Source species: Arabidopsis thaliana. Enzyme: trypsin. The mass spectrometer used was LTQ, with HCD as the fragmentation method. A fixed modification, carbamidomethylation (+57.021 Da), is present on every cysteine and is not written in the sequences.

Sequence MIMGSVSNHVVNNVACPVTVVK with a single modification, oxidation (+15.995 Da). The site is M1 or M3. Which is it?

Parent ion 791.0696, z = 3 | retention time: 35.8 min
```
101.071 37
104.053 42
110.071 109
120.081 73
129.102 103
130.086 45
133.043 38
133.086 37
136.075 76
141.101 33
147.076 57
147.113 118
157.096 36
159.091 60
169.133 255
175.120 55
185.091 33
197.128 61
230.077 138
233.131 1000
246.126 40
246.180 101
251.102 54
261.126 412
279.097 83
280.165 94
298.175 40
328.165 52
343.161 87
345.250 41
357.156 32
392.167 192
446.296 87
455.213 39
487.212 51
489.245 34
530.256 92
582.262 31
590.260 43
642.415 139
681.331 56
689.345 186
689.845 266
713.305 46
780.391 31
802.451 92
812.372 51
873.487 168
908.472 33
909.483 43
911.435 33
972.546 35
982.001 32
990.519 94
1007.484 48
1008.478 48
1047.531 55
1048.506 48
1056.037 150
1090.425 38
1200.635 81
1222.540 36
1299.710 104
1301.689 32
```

Ion(s) b(2) at 261.126 and y(20)²⁺ at 1056.037: match for M1, no match for M3. The location is M1: M[+15.9949]IMGSVSNHVVNNVACPVTVVK.

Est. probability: 99%
Interpreted peaks: 147.113 -> y(1); 246.180 -> y(2); 345.250 -> y(3); 446.296 -> y(4); 642.415 -> y(6); 802.451 -> y(7); 873.487 -> y(8); 972.546 -> y(9); 1200.635 -> y(11); 1299.710 -> y(12); 990.519 -> y(19)²⁺; 1056.037 -> y(20)²⁺; 261.126 -> b(2); 392.167 -> b(3); 487.212 -> b(9)²⁺; 129.102 -> y(1)-H2O; 130.086 -> y(1)-NH3; 909.483 -> y(17)-H2O²⁺; 982.001 -> y(19)-NH3²⁺; 1047.531 -> y(20)-NH3²⁺; 197.128 -> b(2)-CH4SO; 233.131 -> a(2); 280.165 -> PVT-H2O internal; 298.175 -> PVT internal; 357.156 -> CPV internal; 104.053 -> imm. M; 110.071 -> imm. H; 133.043 -> imm. C(cam)